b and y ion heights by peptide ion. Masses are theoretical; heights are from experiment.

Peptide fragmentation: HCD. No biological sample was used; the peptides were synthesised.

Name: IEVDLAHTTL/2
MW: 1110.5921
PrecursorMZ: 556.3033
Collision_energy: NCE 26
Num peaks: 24
132.102 4 y1
233.150 3 y2
243.134 100 b2
328.192 1 y6^2
334.197 1 y3
342.202 7 b3
385.706 1 y7^2
389.708 1 b7^2
435.240 5 y8^2
440.232 2 b8^2
457.229 5 b4
471.256 12 y4
490.756 4 b9^2
499.761 1 y9^2
542.293 11 y5
570.313 1 b5
641.350 1 b6
655.377 11 y6
770.404 34 y7
778.409 2 b7
869.473 94 y8
879.457 2 b8
980.505 9 b9
998.515 29 y9

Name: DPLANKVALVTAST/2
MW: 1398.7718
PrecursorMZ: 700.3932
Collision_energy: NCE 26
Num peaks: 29
120.066 12 y1
207.098 100 y2
213.087 14 b2
278.135 15 y3
326.171 38 b3
379.182 58 y4
397.208 40 b4
405.229 4 b8^2
461.771 29 b9^2
478.251 17 y5
502.293 1 y10^2
511.306 42 b10^2
561.830 86 b11^2
591.335 19 y6
597.348 41 b12^2
639.346 11 b6
640.864 32 b13^2
662.372 3 y7
738.414 21 b7
761.440 2 y8
809.452 32 b8
889.535 3 y9
922.536 55 b9
1003.578 13 y10
1021.604 92 b10
1074.615 9 y11
1122.652 23 b11
1187.699 2 y12
1193.689 20 b12

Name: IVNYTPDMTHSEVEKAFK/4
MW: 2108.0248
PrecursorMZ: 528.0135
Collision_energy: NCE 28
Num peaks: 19
147.113 5 y1
213.160 17 b2
294.181 7 y2
327.203 6 b3
365.218 1 y3
493.313 1 y4
506.913 24 y13^3
537.783 2 y9^2
540.596 6 y14^3
588.306 4 y10^2
591.314 3 b5
653.827 9 y11^2
711.340 8 y12^2
759.867 100 y13^2
810.390 44 y14^2
891.922 10 y15^2
937.499 3 y8
948.943 3 y16^2
1175.605 1 y10